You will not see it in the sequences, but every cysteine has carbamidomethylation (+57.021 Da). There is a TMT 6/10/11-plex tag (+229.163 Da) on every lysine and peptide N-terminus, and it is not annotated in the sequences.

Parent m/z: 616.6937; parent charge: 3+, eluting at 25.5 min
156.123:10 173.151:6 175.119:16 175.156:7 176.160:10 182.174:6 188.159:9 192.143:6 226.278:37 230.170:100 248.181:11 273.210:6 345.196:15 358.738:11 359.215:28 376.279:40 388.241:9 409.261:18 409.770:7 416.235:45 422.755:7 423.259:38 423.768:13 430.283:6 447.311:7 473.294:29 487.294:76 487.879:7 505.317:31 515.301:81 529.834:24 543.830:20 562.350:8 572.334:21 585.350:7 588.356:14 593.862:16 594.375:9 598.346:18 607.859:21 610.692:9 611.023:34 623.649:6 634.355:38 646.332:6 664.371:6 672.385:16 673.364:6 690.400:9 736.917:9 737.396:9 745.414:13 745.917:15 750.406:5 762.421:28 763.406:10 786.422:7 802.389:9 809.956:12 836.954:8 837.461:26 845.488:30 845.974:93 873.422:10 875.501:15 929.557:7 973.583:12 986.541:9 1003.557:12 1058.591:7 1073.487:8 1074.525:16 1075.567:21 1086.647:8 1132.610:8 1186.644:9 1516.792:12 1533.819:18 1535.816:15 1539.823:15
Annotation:
mz,ion
230.17,whole tag
358.74,b2++
359.22,b1
376.28,y1
423.26,b3++
487.29,b4++
505.32,y2
543.83,b5++
607.86,b6++
610.69,p-H2O+++
611.02,p-NH3+++
634.36,y3
672.39,b7++
736.92,b8++
762.42,y4
875.50,y5
973.58,b4
986.54,y6-NH3
1003.56,y6
1086.65,b5
1132.61,y7
Assignment: EKEQLQEEK
Probability: 99%
Not ruled out: none
Modifications: only the fixed ones | Calculated mass: 1847.0609 Da | Mass error: -0.9 ppm | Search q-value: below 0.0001 | Organism: Homo sapiens | Order not fixed by the main ion series: none

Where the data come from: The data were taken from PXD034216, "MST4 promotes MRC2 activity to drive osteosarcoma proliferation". The biological source of the sample is Homo sapiens. Conditions of this sample: strain: SaOS-2; material: osteosarcoma cells; tmt mix: MST4 overexpression and empty vector control, three replicates each. enzyme=trypsin. The peptide ions were fragmented by HCD; the mass spectrometer was Orbitrap Fusion.